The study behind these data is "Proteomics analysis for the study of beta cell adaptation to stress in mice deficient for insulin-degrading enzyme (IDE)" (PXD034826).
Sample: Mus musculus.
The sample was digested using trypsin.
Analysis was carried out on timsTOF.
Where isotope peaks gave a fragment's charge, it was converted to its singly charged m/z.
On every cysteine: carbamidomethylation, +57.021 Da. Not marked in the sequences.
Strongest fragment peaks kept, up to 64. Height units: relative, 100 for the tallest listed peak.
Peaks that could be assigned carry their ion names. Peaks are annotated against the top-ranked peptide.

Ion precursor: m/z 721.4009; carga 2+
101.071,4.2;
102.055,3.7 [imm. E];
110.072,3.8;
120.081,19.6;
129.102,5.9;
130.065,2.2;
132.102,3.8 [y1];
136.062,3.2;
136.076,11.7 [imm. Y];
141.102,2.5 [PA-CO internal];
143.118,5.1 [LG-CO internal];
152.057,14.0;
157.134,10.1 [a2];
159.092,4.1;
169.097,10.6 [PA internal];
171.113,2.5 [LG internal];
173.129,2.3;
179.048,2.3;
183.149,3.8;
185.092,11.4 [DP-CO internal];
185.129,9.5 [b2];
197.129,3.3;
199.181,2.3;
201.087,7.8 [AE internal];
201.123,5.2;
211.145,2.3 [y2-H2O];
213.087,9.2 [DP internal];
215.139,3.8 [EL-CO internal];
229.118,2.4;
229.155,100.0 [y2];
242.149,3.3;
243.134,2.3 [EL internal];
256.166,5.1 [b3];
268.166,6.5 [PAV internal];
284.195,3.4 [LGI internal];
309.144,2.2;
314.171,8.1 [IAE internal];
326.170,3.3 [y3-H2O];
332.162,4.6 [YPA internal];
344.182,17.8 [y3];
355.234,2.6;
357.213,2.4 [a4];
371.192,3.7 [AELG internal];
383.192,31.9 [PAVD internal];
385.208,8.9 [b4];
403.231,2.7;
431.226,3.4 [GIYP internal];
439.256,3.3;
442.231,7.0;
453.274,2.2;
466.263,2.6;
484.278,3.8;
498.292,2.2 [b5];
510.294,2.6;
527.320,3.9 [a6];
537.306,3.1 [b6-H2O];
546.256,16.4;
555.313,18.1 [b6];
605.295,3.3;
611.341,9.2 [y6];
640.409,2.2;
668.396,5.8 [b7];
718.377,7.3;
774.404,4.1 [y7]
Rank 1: AIAELGIYPAVDPL (prob. 0.99)
Modifications: none
Precursor mass error: +0.6 ppm
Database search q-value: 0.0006
Species: Mus musculus
Specificity: one end was not made by the enzyme
Stretches of unproven order: A1-I2, P9-V11